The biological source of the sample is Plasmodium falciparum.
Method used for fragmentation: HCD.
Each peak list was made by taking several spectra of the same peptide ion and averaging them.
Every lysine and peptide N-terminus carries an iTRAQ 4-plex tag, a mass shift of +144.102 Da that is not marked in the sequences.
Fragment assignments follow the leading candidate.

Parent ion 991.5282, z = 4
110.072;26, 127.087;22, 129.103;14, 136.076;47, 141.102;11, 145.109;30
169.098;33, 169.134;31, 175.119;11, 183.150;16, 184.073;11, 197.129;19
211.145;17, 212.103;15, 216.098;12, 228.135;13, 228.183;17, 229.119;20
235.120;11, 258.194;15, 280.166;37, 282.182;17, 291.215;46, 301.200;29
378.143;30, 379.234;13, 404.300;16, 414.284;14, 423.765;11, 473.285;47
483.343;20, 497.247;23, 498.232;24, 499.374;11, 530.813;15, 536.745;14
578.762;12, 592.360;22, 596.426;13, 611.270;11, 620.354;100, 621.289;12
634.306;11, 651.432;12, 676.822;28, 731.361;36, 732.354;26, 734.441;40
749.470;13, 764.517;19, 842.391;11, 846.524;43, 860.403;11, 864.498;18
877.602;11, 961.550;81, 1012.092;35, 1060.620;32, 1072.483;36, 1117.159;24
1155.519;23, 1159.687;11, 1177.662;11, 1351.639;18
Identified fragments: b4+ (620.354); b7+ (961.550); b3+ (473.285); immonium Y (136.076); b6+ (846.524); y6+ (731.361); y9+ (1072.483); b15++ (1012.092); int(PA) (169.098); b8+ (1060.620); int(PV-CO) (169.134); int(PVT[Phospho]) (378.143); intact tag (145.109); immonium H (110.072); y6+ isotope (732.354); b17++ (1117.159); y10-H3PO4+ (1155.519); y4+ (497.247); a4+ (592.360); int(IKP) (483.343); y2-NH3+ (229.119); int(PV) (197.129); y12-H3PO4+ (1351.639); int(PI) (211.145); int(IPA) (282.182); int(PI-CO) (183.150); b1+ (258.194); y9++ (536.745); int(PIPA) (379.234); int(IIKP) (596.426); y2-H2O+ (228.135); int(SQ) (216.098); y5+ (634.306); int(PA-CO) (141.102); int(PH) (235.120); b9+ (1159.687); y7+ (860.403); y7-H2O+ (842.391); int(IIK) (499.374)
Peptide: ISQFLIDVVDSYIIKPIPALPVT[Phospho]PDEPHHNNI
Estimated confidence: very high
Mods: phosphorylation on T23 | Formula: C175[13C]6H285N42[15N]2O53P | Monoisotopic mass: 3962.0838 Da | Intensity explained: 68% | Cleavages seen: 14 of 31 | Residues whose order the peaks leave open: S2-Q3, D10-K15, P16-I17, P18-T23, P24-D25, H29-I32